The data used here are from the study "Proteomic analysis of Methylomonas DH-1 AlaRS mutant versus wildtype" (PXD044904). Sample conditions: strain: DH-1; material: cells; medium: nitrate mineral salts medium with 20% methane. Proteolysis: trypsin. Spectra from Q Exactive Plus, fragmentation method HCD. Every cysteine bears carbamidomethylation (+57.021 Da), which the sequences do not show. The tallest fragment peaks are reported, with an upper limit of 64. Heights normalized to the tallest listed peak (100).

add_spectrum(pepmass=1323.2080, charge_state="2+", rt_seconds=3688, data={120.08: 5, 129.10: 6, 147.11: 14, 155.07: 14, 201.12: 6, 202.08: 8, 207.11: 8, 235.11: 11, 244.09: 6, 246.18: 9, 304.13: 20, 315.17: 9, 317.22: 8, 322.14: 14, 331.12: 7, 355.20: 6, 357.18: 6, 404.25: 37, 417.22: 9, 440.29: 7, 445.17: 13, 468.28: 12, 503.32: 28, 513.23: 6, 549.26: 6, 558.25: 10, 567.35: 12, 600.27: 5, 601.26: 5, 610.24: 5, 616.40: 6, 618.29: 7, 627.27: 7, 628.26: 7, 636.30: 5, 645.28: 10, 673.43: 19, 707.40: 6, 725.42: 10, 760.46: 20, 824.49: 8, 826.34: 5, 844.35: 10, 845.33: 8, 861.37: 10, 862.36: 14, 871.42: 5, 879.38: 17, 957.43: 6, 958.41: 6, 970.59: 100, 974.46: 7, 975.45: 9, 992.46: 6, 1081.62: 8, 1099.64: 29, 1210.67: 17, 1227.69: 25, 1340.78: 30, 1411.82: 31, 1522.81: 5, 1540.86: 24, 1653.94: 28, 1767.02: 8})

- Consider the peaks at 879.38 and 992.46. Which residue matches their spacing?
  Subtraction gives 113.08, which matches the residue mass of leucine or isoleucine (L/I) (113.08).

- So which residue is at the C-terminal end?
  Residue: lysine (K).

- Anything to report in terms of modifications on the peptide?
  None to report.

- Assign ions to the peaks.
  - y10, 970.59
- y4, 404.25
- y14, 1411.82
- y13, 1340.78
- y11, 1099.64
- y5, 503.32
- y16, 1653.94
- y12, 1227.69
- y15, 1540.86
- y8, 760.46
- b3-H2O, 304.13
- y7, 673.43
- y12-NH3, 1210.67
- b8, 879.38
- b3, 322.14
- b8-NH3, 862.36
- y1, 147.11
- int NSNE, 445.17
- int PLSGIV, 567.35
- int PLSGI, 468.28
- b2, 235.11
- b8-H2O, 861.37
- y2, 246.18
- b4-H2O, 417.22
- b9-NH3, 975.45
- int SLN, 315.17
- y11-H2O, 1081.62
- int NS, 202.08
- y17, 1767.02
- y3, 317.22
- a2, 207.11
- b9-H2O, 974.46
- int SNE, 331.12
- b6-H2O, 618.29
- int SL, 201.12
- b5, 549.26
- y6, 616.40
- y1-H2O, 129.10
- b9, 992.46
- int PLSG, 355.20
- int NEI, 357.18
- int NE, 244.09
- b6, 636.30
- imm. F, 120.08

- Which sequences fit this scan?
  SFSLNSNEILEALQEPLSGIVSAVK
Confidence in the match: 99%
Close rivals: n/a

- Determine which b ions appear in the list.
  b2, b3, b5, b6, b8 and b9.

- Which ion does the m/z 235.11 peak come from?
  What appears at m/z 235.11 is b2, namely the first 2 residues (SF), charge 1+.

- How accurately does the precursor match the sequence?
  The computed m/z is 1323.2053; the error is therefore +2.1 ppm.

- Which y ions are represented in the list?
  y1, y2, y3, y4, y5, y6, y7, y8, y10, y11, y12, y13, y14, y15, y16 and y17.